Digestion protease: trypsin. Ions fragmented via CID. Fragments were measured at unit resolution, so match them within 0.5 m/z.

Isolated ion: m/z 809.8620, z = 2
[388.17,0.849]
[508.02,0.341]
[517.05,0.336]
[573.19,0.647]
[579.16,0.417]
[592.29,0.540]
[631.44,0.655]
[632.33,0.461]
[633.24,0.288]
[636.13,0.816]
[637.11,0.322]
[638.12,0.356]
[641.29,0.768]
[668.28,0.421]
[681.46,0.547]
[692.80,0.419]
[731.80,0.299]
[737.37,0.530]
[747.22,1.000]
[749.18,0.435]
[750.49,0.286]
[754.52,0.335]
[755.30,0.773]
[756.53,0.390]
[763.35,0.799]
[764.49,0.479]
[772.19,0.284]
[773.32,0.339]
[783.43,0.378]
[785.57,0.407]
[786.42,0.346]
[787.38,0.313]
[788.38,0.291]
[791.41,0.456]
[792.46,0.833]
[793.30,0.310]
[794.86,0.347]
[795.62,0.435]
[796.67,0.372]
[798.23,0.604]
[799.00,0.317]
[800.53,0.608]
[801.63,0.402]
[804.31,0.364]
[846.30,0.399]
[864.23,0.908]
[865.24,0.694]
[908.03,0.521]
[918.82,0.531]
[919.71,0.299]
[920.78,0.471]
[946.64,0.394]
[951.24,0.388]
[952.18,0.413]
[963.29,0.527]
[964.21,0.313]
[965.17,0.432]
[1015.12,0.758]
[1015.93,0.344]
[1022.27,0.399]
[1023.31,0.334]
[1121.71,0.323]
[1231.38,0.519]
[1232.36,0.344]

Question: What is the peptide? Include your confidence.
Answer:
* SFFSQASDLGADMSR, almost certain, 99%

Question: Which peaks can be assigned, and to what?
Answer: 508.02 -> y4, 579.16 -> y5, 636.13 -> y6, 637.11 -> y6 iso1, 668.28 -> b6, 692.80 -> y13++, 749.18 -> y7, 755.30 -> b7, 800.53 -> precursor-H2O++, 864.23 -> y8, 951.24 -> y9, 1022.27 -> y10

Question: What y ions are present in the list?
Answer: y4, y5, y6, y7, y8, y9, y10 and y13.

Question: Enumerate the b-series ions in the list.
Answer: b6 and b7.

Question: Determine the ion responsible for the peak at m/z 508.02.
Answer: m/z 508.02 is due to y4, that is, the last 4 residues (DMSR), charge 1+.

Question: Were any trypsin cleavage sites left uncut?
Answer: Missed cleavages: none.